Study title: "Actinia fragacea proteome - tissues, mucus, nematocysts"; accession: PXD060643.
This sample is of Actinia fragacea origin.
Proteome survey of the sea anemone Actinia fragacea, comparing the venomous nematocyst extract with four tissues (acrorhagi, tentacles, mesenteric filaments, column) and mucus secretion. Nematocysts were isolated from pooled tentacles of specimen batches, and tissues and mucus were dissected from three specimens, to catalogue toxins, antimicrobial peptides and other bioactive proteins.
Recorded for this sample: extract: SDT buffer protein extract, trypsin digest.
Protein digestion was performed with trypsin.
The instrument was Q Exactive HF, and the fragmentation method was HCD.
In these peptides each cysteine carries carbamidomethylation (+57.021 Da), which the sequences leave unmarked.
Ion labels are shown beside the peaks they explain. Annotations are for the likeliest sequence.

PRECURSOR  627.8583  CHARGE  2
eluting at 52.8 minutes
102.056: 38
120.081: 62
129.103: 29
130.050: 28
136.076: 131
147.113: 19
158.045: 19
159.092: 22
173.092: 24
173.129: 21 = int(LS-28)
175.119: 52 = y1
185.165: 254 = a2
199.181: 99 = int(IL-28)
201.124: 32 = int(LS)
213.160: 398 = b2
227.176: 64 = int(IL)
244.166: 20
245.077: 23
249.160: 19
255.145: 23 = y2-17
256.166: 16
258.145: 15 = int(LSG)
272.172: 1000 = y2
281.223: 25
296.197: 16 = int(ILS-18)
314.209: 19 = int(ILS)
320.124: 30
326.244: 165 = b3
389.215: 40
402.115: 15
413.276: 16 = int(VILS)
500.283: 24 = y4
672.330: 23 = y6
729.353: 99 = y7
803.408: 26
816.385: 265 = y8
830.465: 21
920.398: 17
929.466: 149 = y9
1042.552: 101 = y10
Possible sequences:
* LVILSGGDLDPR: confident
Mods: none
Monoisotopic mass: 1253.6980 Da
Precursor error: +3.3 ppm
Share of listed intensity explained: 82%
Precursor neutral mass: 1253.702 Da
Residues whose order the peaks leave open: L1-V2, G7-D8, L9-D10